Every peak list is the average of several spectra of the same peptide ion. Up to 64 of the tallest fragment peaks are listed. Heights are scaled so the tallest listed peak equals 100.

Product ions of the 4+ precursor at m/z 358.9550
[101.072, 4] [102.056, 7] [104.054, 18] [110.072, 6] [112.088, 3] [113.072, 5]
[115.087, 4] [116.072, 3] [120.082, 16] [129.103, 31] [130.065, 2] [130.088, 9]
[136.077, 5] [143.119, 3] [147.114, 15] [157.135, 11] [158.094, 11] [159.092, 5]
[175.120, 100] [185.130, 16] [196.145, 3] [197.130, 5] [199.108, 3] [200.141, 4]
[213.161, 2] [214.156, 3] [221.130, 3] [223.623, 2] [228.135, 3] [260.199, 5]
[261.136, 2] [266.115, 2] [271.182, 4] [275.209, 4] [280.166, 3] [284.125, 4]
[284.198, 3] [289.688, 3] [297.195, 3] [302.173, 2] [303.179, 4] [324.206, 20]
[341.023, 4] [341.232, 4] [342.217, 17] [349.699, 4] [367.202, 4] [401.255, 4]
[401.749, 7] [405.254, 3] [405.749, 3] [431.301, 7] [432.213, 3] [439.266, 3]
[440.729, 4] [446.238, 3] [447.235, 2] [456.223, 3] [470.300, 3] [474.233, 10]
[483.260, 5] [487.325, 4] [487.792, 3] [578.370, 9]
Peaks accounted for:
101.072: immonium Q
102.056: immonium E
104.054: immonium M
120.082: immonium F
129.103: y1-H2O
130.088: y1-NH3
147.114: y1
200.141: b2
266.115: internal PEG-H2O
275.209: y2
280.166: b3-NH3
284.125: internal PEG
289.688: y5 2+
297.195: b3
401.749: y7-NH3 2+
431.301: y4
446.238: internal QIFG
483.260: b5
578.370: y5
Putative peptide: KAPEGMQIFGVKK
Chance of being right: 99%
Share of listed intensity explained: 33%
Bond coverage: 7 of 12
From protein: DNA repair protein RadA (radA, P24554)
Residues the ladder does not order: K1-A2, E4-G5, M6-I8, G10-V11

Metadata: Source organism: Escherichia coli. Fragmentation = HCD.